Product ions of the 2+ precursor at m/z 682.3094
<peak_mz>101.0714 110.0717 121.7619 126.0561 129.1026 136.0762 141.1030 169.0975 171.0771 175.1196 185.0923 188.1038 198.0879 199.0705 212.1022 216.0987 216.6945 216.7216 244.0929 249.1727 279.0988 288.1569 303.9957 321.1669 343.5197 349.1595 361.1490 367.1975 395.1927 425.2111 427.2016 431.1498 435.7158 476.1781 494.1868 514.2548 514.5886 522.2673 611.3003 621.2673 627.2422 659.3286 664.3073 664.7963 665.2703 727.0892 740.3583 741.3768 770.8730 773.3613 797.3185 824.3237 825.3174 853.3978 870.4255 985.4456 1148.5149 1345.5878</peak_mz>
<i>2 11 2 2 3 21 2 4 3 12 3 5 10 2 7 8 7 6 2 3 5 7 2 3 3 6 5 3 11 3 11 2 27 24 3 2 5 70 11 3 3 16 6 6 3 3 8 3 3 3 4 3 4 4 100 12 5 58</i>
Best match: QSYDPNHPSYR
How sure: fairly confident
Formula: C59H82N18O20; Calculated mass: 1362.5953 Da; Backbone bonds with an ion: 8 of 10; Organism: Homo sapiens; Neutral mass: 1362.604 Da
Annotated peaks: a1 at 101.0714; immonium H at 110.0717; immonium Y at 136.0762; y1 at 175.1196; int PS at 185.0923; a2 at 188.1038; b2-H2O at 198.0879; b2-NH3 at 199.0705; int PN at 212.1022; b2 at 216.0987; int YD at 279.0988; y5-H2O^2 at 321.1669; b3-H2O at 361.1490; y3 at 425.2111; y7-NH3^2 at 427.2016; y7^2 at 435.7158; b4-H2O at 476.1781; b4 at 494.1868; y4 at 522.2673; y5 at 659.3286; y6 at 773.3613; b7-H2O at 824.3237; b7-NH3 at 825.3174; y7-NH3 at 853.3978; y7 at 870.4255; y8 at 985.4456; y9 at 1148.5149

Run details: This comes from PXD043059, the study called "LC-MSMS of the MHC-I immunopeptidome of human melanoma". The sample was taken from Homo sapiens. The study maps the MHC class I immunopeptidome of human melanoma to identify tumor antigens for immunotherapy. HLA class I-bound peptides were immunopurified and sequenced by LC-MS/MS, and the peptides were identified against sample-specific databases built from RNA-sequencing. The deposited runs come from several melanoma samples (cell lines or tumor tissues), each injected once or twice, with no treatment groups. Conditions of this sample: extract: MHC class I immunoprecipitated peptides. No digest: the peptides were measured without adding a protease. The instrument used was orbitrap.